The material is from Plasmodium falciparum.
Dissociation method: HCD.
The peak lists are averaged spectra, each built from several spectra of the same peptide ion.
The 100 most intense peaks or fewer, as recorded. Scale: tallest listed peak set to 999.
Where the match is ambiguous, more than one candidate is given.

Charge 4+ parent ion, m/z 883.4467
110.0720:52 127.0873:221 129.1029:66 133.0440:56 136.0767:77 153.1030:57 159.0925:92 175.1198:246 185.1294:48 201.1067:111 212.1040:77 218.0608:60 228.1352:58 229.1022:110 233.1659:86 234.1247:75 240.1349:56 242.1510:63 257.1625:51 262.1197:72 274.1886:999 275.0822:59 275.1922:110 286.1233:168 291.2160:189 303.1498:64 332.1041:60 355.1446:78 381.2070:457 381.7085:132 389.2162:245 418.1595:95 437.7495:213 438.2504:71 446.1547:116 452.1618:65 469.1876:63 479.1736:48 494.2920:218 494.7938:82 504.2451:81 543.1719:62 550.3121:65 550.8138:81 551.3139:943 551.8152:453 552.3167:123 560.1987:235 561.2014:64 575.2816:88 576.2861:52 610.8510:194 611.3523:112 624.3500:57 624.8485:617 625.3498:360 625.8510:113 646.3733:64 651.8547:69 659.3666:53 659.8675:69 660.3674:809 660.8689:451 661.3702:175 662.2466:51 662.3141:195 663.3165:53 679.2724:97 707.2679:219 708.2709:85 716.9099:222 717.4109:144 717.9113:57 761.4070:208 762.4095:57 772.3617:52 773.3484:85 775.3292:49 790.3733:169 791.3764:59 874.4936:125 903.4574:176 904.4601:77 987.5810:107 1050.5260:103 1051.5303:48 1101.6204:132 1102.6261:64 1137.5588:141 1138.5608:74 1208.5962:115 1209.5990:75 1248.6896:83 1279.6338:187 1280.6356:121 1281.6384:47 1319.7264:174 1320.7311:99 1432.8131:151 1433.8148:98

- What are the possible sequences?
  - (itraq4)-DK(itraq4)NDILNFAIPMGC(cam)NFIAASFIQSADDVR (99%)

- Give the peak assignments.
  133.0440 [imm C(cam)] | 175.1198 [y1] | 185.1294 [internal-AI] | 201.1067 [internal-PM-CO] | 218.0608 [internal-GC(cam)] | 228.1352 [internal-LN] | 229.1022 [internal-PM] | 234.1247 [internal-NF-CO] | 242.1510 [internal-IQ] | 257.1625 [y2-NH3] | 262.1197 [internal-NF] | 274.1886 [y2] | 275.0822 [internal-C(cam)N] | 275.1922 [y2 isotope] | 286.1233 [internal-PMG] | 332.1041 [internal-GC(cam)N] | 381.2070 [b4++] | 381.7085 [b4++ isotope] | 389.2162 [y3] | 437.7495 [b5++] | 438.2504 [b5++ isotope] | 446.1547 [internal-PMGC(cam)] | 479.1736 [internal-GC(cam)NF] | 494.2920 [b6++] | 494.7938 [b6++ isotope] | 504.2451 [y4] | 551.3139 [b7++] | 551.8152 [b7++ isotope] | 552.3167 [b7++ 2nd isotope] | 560.1987 [internal-PMGC(cam)N] | 561.2014 [internal-PMGC(cam)N isotope] | 575.2816 [y5] | 576.2861 [y5 isotope] | 624.8485 [b8++] | 625.3498 [b8++ isotope] | 625.8510 [b8++ 2nd isotope] | 646.3733 [b3] | 651.8547 [b9-NH3++] | 660.3674 [b9++] | 660.8689 [b9++ isotope] | 661.3702 [b9++ 2nd isotope] | 662.3141 [y6] | 663.3165 [y6 isotope] | 707.2679 [internal-PMGC(cam)NF] | 708.2709 [internal-PMGC(cam)NF isotope] | 716.9099 [b10++] | 717.4109 [b10++ isotope] | 717.9113 [b10++ 2nd isotope] | 761.4070 [b4] | 762.4095 [b4 isotope] | 772.3617 [y7-H2O] | 773.3484 [y7-NH3] | 790.3733 [y7] | 791.3764 [y7 isotope] | 874.4936 [b5] | 903.4574 [y8] | 904.4601 [y8 isotope] | 987.5810 [b6] | 1050.5260 [y9] | 1051.5303 [y9 isotope] | 1101.6204 [b7] | 1102.6261 [b7 isotope] | 1137.5588 [y10] | 1138.5608 [y10 isotope] | 1208.5962 [y11] | 1209.5990 [y11 isotope] | 1248.6896 [b8] | 1279.6338 [y12] | 1280.6356 [y12 isotope] | 1281.6384 [y12 2nd isotope] | 1319.7264 [b9] | 1320.7311 [b9 isotope] | 1432.8131 [b10] | 1433.8148 [b10 isotope]

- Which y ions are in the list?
  y1, y2, y3, y4, y5, y6, y7, y8, y9, y10, y11 and y12.